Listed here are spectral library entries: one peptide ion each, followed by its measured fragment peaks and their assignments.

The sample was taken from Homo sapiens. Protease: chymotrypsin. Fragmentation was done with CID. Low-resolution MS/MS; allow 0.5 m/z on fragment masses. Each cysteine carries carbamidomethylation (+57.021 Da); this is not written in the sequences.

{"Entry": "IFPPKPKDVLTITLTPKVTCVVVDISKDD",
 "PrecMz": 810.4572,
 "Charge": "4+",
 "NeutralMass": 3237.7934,
 "ions": [[377.17, 29, "y3"], [418.52, 28], [525.19, 28], [577.09, 35, "y5"], [606.45, 25], [638.40, 40], [647.24, 39], [652.51, 29, "a6"], [654.59, 28], [692.36, 82, "y6"], [697.19, 30], [711.24, 28], [713.98, 33], [727.04, 29], [728.12, 29], [728.92, 68], [736.98, 30], [741.14, 24], [752.13, 26], [760.63, 40], [770.72, 35], [772.17, 29], [783.11, 37], [783.87, 26], [786.30, 30], [789.01, 54], [791.35, 100, "y7"], [792.39, 73], [793.31, 66], [801.66, 72], [802.62, 38], [817.19, 24, "b22 3+"], [827.17, 28], [835.39, 48], [838.31, 41, "y15 2+"], [850.70, 37], [859.22, 25], [861.45, 24], [874.55, 34], [875.43, 30], [888.77, 72], [890.73, 50, "y8"], [895.52, 45], [919.82, 29], [932.69, 25], [946.33, 29], [955.38, 84], [961.69, 25], [967.49, 29], [991.14, 49], [993.70, 57], [994.74, 32], [998.06, 36], [1000.23, 25], [1006.64, 92], [1036.30, 88, "b28 3+"], [1046.78, 30], [1104.92, 23], [1125.84, 31, "b20 2+"], [1136.71, 27], [1138.45, 47], [1164.68, 41], [1175.44, 59, "b21 2+"], [1293.66, 70]]}
Confidence: near certain, 99%

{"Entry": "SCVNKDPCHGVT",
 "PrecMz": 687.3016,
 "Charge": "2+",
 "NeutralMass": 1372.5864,
 "ions": [[347.15, 6, "b3"], [348.22, 11], [397.26, 11], [413.06, 6], [419.19, 8], [439.49, 6], [441.26, 7], [445.28, 12], [455.19, 6], [458.20, 9], [459.20, 6], [461.39, 6], [477.20, 10], [483.23, 7], [487.07, 8], [488.14, 6], [501.47, 12], [504.21, 7], [506.16, 7], [508.65, 5], [523.25, 7], [532.08, 7], [540.22, 9], [541.35, 12], [551.25, 6], [552.45, 7], [555.30, 7], [559.38, 6], [566.23, 9], [572.34, 8, "b5-NH3"], [574.07, 20], [578.52, 8], [589.26, 7, "b5"], [596.20, 8], [605.14, 19], [608.31, 5], [614.21, 25], [615.22, 5], [627.55, 58], [628.36, 11], [632.01, 7], [633.70, 5], [634.39, 6], [641.32, 10], [643.43, 16], [651.39, 20], [652.60, 11], [653.50, 7], [659.34, 5], [664.55, 5], [666.00, 7], [668.69, 8], [669.34, 100], [670.37, 62], [671.45, 15], [672.13, 5], [675.13, 5], [678.29, 22, "p-H2O 2+"], [704.33, 45, "b6"], [785.40, 8, "y7"], [821.60, 5], [883.42, 6], [908.47, 8], [1007.55, 5]]}
Confidence: near certain, 99%

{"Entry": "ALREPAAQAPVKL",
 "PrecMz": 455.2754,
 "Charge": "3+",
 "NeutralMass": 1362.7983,
 "ions": [[166.08, 5], [183.13, 2], [197.15, 3], [199.19, 10], [200.14, 4], [201.12, 21], [218.10, 2], [227.21, 7], [228.81, 10, "y4 2+"], [260.22, 11, "y2"], [264.14, 3], [319.48, 10], [325.23, 4], [328.20, 4, "y6 2+"], [341.26, 4], [355.37, 15, "b7 2+"], [363.86, 12, "y7 2+"], [368.24, 2], [369.20, 3], [389.41, 7], [390.62, 3], [398.56, 2], [399.39, 3, "y8 2+"], [410.57, 7], [415.27, 3], [417.75, 3], [419.37, 31, "b8 2+"], [429.31, 4], [436.64, 2], [437.40, 14], [438.40, 3], [440.79, 6], [445.03, 3], [446.28, 13], [489.25, 13], [503.96, 3], [506.30, 5], [512.70, 3], [519.62, 2], [527.36, 28, "y5"], [528.27, 9, "y5 isotope"], [545.01, 4], [550.64, 3], [551.61, 7], [552.72, 4], [560.54, 3], [569.53, 100], [570.28, 14], [574.24, 2], [590.67, 4], [609.11, 5], [616.93, 10, "b12 2+"], [617.89, 8], [626.36, 14], [630.88, 4], [638.38, 11, "b6"], [639.32, 3, "b6 isotope"], [650.38, 3], [655.44, 10, "y6"], [656.30, 2, "y6 isotope"], [705.28, 3], [709.37, 11, "b7"], [710.38, 3, "b7 isotope"], [726.47, 4, "y7"]]}
Confidence: near certain, 99%